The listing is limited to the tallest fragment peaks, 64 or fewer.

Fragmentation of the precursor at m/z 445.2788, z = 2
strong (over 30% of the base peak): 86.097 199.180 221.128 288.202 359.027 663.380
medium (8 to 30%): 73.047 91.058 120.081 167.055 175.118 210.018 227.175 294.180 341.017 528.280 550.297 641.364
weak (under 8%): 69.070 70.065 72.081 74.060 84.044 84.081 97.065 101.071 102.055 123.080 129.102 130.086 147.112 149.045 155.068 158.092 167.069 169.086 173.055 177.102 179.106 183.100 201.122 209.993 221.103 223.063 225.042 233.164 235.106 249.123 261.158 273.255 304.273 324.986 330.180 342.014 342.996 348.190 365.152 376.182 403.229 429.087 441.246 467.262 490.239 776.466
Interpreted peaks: 175.118 = y1; 288.202 = y2; 403.229 = y3; 550.297 = y4; 663.380 = y5; 776.466 = y6; 227.175 = b2; 158.092 = y1-NH3; 199.180 = a2; 233.164 = int(LF-CO); 261.158 = int(LF); 86.097 = immonium L/I; 120.081 = immonium F
Best hit: ILLFDLR
Match confidence: likely, 75%
Other contenders: LLLFDLR (unlikely, 25%)
I/L variants: identical fragment masses.
Neutral mass: 888.543 Da

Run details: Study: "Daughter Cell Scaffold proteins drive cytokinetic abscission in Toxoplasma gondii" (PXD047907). The sample was prepared from Toxoplasma gondii GT1. The protease here was trypsin. The mass spectrometer used for acquisition was Q Exactive.